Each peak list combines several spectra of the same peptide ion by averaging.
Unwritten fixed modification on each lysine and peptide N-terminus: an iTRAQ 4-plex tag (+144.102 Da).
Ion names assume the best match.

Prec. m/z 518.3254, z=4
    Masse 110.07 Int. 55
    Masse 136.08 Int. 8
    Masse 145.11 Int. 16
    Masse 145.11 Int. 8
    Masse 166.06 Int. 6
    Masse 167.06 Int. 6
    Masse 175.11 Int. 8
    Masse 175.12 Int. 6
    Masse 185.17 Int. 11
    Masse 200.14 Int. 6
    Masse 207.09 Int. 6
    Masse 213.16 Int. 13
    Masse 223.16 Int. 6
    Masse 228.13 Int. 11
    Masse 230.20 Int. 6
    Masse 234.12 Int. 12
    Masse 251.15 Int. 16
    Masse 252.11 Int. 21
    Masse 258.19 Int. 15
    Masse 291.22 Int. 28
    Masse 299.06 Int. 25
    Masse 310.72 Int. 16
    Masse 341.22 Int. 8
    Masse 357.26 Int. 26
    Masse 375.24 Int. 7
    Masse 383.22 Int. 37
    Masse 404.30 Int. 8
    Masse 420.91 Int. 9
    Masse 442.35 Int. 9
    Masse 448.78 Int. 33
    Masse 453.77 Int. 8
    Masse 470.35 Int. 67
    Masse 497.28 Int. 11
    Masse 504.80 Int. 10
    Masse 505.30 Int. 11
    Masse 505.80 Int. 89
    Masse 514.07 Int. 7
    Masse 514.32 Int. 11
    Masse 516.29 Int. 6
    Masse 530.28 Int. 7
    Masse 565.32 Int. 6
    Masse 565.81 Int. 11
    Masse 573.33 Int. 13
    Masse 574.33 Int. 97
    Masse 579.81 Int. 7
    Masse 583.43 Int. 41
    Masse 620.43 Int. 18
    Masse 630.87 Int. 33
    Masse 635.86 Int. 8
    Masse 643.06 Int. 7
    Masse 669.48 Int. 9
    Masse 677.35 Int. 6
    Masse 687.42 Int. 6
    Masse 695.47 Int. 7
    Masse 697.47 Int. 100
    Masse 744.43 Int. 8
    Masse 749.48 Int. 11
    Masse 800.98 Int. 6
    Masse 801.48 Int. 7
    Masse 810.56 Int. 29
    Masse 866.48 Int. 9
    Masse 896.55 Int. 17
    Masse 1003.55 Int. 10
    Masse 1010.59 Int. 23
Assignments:
110.07  imm H
145.11  tag ion
185.17  VL-CO internal
200.14  LN-CO internal
213.16  VL internal
223.16  LH-CO internal
228.13  LN internal
230.20  a1
251.15  LH internal
252.11  HN internal
258.19  b1
291.22  y1
310.72  y3^2
341.22  LLN internal
357.26  b2
375.24  y4^2
383.22  y7^3
420.91  y8^3
442.35  a3
448.78  y5^2
470.35  b3
497.28  y6-NH3^2
505.80  y6^2
514.07  p-NH3^4
514.32  p-NH3^4+i
565.32  y7-H2O^2
565.81  y7-NH3^2
574.33  y7^2
583.43  b4
620.43  y3
630.87  y8^2
669.48  a5
687.42  y9^2
697.47  b5
744.43  y10^2
749.48  y4
800.98  y11^2
801.48  y11^2+i
810.56  b6
896.55  y5
1010.59  y6
Putative IDs:
* IVLLNILHNFEGKK [very strong]
Modifications: only the fixed ones
Theoretical neutral mass: 2069.2727 Da
Intensity explained: 83%
Cleavages seen: 12 of 13

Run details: In terms of species, the sample is from Plasmodium falciparum. Precursors were fragmented using HCD.